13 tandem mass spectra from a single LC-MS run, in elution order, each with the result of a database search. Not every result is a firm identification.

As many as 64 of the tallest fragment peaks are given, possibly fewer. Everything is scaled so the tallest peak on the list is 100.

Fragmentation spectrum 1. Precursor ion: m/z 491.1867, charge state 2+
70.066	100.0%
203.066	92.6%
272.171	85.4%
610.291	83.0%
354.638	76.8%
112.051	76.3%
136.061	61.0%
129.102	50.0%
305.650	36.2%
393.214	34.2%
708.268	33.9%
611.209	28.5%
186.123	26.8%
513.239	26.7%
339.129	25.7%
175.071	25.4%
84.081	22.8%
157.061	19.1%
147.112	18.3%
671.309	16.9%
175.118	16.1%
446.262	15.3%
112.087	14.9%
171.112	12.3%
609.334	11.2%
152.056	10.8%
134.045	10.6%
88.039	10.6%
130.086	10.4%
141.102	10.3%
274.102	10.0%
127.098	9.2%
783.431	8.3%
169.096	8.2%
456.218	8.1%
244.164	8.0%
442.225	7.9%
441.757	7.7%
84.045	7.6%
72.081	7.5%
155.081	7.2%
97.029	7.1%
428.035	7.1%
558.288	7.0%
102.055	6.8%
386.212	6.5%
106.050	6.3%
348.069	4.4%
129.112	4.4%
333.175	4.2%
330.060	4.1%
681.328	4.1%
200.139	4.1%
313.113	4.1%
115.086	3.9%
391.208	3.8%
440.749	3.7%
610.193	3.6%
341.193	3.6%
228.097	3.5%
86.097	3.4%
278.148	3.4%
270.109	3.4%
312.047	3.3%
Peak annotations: -
Putative peptide: no reliable match

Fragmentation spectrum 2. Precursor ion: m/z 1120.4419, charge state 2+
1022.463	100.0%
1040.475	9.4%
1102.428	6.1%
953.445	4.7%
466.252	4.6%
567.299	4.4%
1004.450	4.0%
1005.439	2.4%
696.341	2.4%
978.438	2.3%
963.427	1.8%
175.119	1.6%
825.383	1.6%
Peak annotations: -
Putative peptide: unidentified

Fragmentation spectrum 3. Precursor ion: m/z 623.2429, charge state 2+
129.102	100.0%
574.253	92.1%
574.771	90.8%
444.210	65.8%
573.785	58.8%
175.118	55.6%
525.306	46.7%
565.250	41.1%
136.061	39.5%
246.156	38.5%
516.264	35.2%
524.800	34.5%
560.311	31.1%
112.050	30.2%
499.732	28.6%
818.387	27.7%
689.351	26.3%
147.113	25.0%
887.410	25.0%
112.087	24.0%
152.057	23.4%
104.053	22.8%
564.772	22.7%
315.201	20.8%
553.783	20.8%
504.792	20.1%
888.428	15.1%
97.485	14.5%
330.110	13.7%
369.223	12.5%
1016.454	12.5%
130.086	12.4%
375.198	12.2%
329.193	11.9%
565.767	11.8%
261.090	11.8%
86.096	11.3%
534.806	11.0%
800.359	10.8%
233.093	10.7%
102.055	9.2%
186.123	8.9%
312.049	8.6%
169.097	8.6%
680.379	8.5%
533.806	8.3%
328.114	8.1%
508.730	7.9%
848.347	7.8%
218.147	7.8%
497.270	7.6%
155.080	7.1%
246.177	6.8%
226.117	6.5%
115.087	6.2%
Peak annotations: {"175.118": "y1 +R", "246.156": "y2 +A", "375.198": "y3 +E", "560.311": "y5 +GK", "689.351": "y6 +E", "818.387": "y7 +E", "261.090": "b2 +ME", "887.410": "y8-H3PO4", "444.210": "y8-H3PO4^2", "1016.454": "y9-H3PO4", "508.730": "y9-H3PO4^2", "330.110": "b3-H3PO4", "233.093": "a2", "574.253": "precursor-H3PO4^2", "102.055": "imm. E", "104.053": "imm. M", "112.087": "imm. R-NH3"}
Putative peptide: MES(ph)EEGKEAR [very high]
Mods: phosphorylation on S3; Elemental formula: C45H77N14O23PS; Share of listed intensity explained: 36%

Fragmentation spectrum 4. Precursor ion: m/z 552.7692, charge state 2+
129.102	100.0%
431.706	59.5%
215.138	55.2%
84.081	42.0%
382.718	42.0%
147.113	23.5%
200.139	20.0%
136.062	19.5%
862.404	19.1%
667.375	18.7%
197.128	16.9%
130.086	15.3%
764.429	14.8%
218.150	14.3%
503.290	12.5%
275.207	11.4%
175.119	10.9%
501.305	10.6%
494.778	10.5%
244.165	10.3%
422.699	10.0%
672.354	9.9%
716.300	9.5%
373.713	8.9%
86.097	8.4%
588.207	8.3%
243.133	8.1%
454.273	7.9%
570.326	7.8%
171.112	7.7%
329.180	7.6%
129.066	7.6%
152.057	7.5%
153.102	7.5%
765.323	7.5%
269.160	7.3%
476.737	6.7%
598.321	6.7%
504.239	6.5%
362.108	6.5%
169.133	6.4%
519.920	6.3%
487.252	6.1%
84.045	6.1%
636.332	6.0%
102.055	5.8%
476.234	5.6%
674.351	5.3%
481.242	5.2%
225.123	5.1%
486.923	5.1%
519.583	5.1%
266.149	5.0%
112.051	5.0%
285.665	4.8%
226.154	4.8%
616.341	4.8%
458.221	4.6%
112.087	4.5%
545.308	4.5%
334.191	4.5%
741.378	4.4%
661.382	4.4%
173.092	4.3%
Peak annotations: -
Putative peptide: unassigned

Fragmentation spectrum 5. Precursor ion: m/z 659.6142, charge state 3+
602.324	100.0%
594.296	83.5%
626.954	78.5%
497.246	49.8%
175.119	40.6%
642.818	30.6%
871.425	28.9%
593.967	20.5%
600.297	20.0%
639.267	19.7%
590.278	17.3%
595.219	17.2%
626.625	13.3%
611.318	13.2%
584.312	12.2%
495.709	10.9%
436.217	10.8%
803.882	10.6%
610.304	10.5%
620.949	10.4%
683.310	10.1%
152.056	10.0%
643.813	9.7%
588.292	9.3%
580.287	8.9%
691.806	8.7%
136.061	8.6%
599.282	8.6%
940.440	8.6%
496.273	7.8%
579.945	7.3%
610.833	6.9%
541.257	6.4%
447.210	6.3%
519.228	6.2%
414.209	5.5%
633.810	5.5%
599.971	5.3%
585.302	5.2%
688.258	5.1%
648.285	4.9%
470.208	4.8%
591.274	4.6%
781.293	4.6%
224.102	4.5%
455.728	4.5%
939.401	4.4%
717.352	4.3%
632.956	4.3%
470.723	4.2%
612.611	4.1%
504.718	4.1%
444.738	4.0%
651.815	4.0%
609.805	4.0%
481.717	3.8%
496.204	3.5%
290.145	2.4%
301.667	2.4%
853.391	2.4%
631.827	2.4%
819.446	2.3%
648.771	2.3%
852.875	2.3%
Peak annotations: -
Putative peptide: no peptide assigned

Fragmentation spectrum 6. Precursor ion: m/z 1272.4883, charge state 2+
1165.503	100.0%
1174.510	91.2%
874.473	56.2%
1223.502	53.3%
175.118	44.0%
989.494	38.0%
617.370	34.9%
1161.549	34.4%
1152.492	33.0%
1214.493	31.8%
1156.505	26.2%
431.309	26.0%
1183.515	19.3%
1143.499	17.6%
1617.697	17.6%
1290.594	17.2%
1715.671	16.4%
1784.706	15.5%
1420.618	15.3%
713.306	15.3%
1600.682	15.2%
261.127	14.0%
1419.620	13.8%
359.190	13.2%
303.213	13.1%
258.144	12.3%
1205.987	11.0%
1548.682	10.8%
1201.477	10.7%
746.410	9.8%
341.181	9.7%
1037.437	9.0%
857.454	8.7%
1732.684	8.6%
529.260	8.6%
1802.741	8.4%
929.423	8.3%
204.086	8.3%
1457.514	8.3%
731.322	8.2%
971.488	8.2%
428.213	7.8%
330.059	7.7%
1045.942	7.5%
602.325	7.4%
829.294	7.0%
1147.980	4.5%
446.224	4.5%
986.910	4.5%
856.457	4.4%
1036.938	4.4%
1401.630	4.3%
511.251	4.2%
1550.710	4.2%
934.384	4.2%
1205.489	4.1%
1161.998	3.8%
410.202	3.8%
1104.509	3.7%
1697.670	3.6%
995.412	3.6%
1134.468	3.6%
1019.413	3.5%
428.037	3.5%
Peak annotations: {"175.118": "y1 +R", "303.213": "y2 +K", "431.309": "y3 +K", "617.370": "y5 +GE", "746.410": "y6 +E", "874.473": "y7 +Q", "989.494": "y8 +D", "1161.549": "y10 +GD", "1290.594": "y11 +E", "1419.620": "y12 +E", "1548.682": "y13 +E", "1715.671": "y14 +S(ph)", "258.144": "b3 +TGV", "359.190": "b4 +T", "446.224": "b5 +S", "829.294": "b8 +T(ph)SD", "856.457": "y7-H2O", "857.454": "y7-NH3", "971.488": "y8-H2O", "1401.630": "y12-H2O", "1617.697": "y14-H3PO4", "1697.670": "y14-H2O", "341.181": "b4-H2O", "428.213": "b5-H2O", "529.260": "b6-H3PO4", "731.322": "b8-H3PO4", "1223.502": "precursor-H3PO4^2", "1420.618": "y12+i"}
Putative peptide: TGVTST(ph)SDS(ph)EEEGDDQEGEKKR [low] / TGVTSTS(ph)DS(ph)EEEGDDQEGEKKR [very low] / TGVTS(ph)TSDS(ph)EEEGDDQEGEKKR [very low]
The peaks do not settle the modification site.

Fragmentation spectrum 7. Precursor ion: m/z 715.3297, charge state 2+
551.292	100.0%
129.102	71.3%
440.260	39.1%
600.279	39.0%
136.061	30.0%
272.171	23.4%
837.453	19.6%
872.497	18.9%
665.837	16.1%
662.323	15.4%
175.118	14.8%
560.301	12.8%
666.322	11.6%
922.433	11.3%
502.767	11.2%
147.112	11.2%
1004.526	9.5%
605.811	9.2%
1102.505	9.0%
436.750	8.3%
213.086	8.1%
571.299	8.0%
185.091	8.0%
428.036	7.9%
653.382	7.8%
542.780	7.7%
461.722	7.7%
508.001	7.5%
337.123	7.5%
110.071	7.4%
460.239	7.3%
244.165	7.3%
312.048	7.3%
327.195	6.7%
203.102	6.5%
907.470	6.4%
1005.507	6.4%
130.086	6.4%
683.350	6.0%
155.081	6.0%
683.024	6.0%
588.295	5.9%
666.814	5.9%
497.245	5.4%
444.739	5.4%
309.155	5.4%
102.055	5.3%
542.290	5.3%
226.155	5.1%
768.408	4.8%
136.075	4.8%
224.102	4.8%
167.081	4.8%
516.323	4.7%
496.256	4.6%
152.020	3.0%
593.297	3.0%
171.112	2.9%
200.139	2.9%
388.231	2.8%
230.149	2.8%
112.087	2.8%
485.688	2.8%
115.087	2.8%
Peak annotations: {"175.118": "y1 +R", "272.171": "y2 +P", "440.260": "y4 +PA", "1102.505": "y10", "600.279": "y11^2 +P", "907.470": "y9-H3PO4", "1004.526": "y10-H3PO4", "502.767": "y10-H3PO4^2", "551.292": "y11-H3PO4^2", "213.086": "b2-H2O", "102.055": "a1", "203.102": "a2", "309.155": "int(PPN)", "112.087": "imm. R-NH3"}
Putative peptide: ETPPNGNLS(ph)PAPR [high]
Mods: phosphorylation on S9; Elemental formula: C57H93N18O23P; Share of listed intensity explained: 38%

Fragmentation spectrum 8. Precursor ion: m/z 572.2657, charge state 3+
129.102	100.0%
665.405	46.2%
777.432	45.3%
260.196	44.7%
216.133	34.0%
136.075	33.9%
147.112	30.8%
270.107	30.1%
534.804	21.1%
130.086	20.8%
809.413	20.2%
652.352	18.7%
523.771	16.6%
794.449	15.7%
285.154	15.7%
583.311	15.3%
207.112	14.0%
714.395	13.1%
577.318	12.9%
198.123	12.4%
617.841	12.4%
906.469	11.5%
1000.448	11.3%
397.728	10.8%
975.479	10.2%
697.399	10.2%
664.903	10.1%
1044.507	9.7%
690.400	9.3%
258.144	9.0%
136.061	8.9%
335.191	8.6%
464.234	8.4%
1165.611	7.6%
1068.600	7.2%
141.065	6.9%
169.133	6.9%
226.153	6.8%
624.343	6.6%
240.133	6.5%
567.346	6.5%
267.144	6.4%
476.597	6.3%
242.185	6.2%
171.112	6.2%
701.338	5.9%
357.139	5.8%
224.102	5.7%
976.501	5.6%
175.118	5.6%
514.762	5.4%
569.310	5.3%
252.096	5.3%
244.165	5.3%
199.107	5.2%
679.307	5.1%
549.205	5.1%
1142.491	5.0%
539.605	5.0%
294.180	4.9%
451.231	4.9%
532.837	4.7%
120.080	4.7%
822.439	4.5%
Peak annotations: -
Putative peptide: no confident match

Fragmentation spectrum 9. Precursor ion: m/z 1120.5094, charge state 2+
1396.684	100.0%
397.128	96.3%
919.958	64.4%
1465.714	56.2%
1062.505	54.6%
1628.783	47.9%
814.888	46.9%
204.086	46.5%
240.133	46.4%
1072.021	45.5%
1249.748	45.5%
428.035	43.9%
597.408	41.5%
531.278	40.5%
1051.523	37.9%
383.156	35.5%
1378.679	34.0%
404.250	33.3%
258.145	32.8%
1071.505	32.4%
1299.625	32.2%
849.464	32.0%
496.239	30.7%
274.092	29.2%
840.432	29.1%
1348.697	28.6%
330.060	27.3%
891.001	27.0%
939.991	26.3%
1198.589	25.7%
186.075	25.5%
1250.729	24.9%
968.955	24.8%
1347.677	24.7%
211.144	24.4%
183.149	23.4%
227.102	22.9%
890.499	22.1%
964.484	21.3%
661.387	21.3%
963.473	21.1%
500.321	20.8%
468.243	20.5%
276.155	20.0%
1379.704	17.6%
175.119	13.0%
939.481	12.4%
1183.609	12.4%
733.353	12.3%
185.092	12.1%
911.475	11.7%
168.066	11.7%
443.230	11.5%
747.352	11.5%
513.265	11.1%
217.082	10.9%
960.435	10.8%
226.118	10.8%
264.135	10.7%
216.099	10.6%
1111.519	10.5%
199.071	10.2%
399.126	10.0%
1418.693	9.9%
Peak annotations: {"276.155": "y2 +EK", "404.250": "y3 +K", "661.387": "y6 +SAV", "849.464": "y8 +ST", "964.484": "y9 +D", "1051.523": "y10 +S", "1198.589": "y11 +F", "1299.625": "y12 +T", "1396.684": "y13 +P", "968.955": "y17^2", "217.082": "b2 +ES", "258.145": "y2-H2O", "1378.679": "y13-H2O", "1465.714": "y14-H3PO4", "733.353": "y14-H3PO4^2", "1628.783": "y15-H3PO4", "814.888": "y15-H3PO4^2", "919.958": "y17-H3PO4^2", "960.435": "y17-NH3^2", "963.473": "y18-H3PO4^2", "199.071": "b2-H2O", "383.156": "b4-H2O", "496.239": "b5-H2O", "1071.505": "precursor-H3PO4^2", "183.149": "int(PL-CO)", "185.092": "int(SP)", "211.144": "int(PL)"}
Putative peptide: ESSPLYS(ph)PTFSDSTSAVKEK [very high]
Mods: phosphorylation on S7; Elemental formula: C94H147N22O39P; Share of listed intensity explained: 47%

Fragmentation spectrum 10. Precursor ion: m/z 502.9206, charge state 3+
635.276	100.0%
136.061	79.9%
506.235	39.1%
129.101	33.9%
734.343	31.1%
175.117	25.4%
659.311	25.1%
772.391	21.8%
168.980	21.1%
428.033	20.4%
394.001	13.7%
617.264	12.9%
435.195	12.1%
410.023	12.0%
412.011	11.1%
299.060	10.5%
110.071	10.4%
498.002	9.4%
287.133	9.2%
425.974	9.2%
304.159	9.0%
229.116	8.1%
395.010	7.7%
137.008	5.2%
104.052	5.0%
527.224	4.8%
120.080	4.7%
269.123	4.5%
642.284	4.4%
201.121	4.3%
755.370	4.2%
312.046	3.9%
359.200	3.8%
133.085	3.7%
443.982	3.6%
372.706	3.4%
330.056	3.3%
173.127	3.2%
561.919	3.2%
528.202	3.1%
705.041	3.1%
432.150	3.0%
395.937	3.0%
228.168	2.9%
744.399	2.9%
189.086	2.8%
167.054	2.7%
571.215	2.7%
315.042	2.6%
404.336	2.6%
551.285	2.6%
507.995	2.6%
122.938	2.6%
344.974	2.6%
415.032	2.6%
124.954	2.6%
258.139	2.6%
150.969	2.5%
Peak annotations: -
Putative peptide: none found

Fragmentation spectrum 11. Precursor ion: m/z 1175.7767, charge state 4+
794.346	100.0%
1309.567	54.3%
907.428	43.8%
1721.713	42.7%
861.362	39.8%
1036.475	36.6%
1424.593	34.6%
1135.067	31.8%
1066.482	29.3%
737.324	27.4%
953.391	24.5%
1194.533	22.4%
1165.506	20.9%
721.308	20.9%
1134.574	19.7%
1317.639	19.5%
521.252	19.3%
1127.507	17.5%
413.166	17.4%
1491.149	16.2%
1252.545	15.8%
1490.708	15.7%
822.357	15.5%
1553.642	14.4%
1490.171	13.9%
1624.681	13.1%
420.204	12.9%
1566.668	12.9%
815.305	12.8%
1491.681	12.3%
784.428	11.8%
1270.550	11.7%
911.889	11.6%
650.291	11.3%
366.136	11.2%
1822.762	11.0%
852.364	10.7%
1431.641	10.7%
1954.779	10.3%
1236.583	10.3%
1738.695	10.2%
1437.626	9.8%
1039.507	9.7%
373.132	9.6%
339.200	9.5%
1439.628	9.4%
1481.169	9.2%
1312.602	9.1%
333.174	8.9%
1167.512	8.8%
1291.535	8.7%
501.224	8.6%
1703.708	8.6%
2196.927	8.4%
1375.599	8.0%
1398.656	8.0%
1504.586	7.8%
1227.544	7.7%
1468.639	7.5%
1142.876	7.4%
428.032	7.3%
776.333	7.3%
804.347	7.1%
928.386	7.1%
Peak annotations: -
Putative peptide: no confident match

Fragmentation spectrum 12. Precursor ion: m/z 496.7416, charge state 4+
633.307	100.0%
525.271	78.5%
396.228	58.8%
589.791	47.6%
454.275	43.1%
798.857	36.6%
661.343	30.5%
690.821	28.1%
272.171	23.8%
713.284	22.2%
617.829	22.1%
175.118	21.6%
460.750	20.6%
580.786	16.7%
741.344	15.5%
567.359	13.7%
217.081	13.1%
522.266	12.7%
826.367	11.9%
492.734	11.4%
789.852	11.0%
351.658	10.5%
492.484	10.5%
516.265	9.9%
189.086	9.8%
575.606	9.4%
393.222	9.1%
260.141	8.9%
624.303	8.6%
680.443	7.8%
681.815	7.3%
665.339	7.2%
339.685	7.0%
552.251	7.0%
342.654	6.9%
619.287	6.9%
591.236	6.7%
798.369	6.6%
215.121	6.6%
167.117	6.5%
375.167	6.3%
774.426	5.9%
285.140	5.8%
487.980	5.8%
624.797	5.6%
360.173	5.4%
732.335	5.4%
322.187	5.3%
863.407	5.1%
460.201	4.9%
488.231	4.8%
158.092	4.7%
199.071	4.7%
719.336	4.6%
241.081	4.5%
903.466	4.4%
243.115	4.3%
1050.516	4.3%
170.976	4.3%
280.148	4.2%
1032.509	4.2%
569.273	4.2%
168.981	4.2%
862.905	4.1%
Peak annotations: -
Putative peptide: unknown

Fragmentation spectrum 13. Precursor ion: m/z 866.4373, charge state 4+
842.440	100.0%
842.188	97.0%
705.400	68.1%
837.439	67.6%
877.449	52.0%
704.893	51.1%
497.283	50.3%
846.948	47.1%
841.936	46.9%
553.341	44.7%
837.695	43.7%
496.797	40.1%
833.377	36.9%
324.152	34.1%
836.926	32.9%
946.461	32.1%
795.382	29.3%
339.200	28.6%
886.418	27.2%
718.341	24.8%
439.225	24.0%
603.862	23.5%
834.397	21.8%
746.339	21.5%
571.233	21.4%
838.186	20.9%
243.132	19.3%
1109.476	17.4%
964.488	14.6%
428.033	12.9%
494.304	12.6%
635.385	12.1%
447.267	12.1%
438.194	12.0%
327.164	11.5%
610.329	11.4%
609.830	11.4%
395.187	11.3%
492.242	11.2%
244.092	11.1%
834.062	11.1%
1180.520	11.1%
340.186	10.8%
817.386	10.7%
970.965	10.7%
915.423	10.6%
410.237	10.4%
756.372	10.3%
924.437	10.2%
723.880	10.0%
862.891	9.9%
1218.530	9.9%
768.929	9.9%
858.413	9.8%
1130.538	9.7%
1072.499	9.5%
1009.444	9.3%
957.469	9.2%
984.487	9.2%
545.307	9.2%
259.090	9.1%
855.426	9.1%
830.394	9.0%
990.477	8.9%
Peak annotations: {"494.304": "y4", "705.400": "y6 +PN", "545.307": "y9^2 +DRI", "609.830": "y10^2 +E", "723.880": "y12^2 +ID", "836.926": "y14^2 +PE", "447.267": "b8^2", "496.797": "b9^2 +V", "553.341": "b10^2 +L", "603.862": "b11^2 +T", "704.893": "b13^2 +SD", "768.929": "b14^2 +Q", "830.394": "b22^3", "990.477": "b26^3", "1130.538": "y20-H3PO4^2", "846.948": "b16-H3PO4^2", "841.936": "precursor-H3PO4^4", "340.186": "int(PEI)", "610.329": "y10^2+i", "842.188": "precursor-H3PO4^4+i", "842.440": "precursor-H3PO4^4+2i"}
Putative peptide: RRPTPATLVLTSDQSS(ph)PEIDEDRIPNPHLK [moderate] / RRPTPATLVLTSDQS(ph)SPEIDEDRIPNPHLK [very low]
The peaks do not settle the modification site.

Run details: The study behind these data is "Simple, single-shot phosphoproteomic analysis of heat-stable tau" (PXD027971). The study covers Macaca mulatta and Rattus norvegicus. The sample: material: dorsolateral prefrontal cortex; time: 25.3 years of age; age group: aged; extract: heat-stable fraction, TiO2 phosphopeptide enrichment. Protein digestion was performed with trypsin. Spectra from Q Exactive.